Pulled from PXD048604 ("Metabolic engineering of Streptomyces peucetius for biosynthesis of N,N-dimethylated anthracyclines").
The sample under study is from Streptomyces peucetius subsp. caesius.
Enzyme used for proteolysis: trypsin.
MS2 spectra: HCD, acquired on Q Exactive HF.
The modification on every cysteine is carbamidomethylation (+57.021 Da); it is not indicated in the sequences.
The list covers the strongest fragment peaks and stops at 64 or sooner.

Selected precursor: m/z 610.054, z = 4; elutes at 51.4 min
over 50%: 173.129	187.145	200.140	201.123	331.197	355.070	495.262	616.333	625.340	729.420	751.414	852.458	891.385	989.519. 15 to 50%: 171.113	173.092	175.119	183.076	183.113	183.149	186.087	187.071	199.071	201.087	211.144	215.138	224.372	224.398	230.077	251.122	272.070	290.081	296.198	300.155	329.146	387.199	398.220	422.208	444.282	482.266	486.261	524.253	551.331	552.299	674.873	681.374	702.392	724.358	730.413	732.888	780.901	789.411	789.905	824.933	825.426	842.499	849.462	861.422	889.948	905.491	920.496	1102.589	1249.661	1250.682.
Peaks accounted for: y4 (551.331) | y6 (751.414) | y7 (852.458) | y8 (989.519) | y8^2 (495.262) | y10 (1249.661) | y10^2 (625.340) | y11^2 (674.873) | y13^2 (789.411) | y14^2 (824.933) | b2 (201.123) | y8-H2O^2 (486.261) | y10-H2O^2 (616.333) | y13-NH3^2 (780.901) | b2-H2O (183.113) | b3-H2O (296.198) | b5-H2O (482.266) | a2 (173.129) | int(IGE) (300.155) | int(NDV) (329.146) | int(FLH) (398.220) | y13^2 13C (789.905)
Likeliest peptide: VTIGECEANDVFLHTAETFRK
Confidence: 99%
Modified residues: only the fixed ones
Theoretical neutral mass: 2436.1744 Da
Matched intensity: 39%
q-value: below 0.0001
Protein: Aromatic amino acid aminotransferase (hisC, A0ABY6I8B5)
Observed mass: 2436.187 Da
Probable co-eluting peptide: GAGEGKEDFPILGDLPSK (3+), giving b3 (186.087) | y3 (331.197) | y4 (444.282) | y7 (729.420) | y8 (842.499) | b9 (891.385)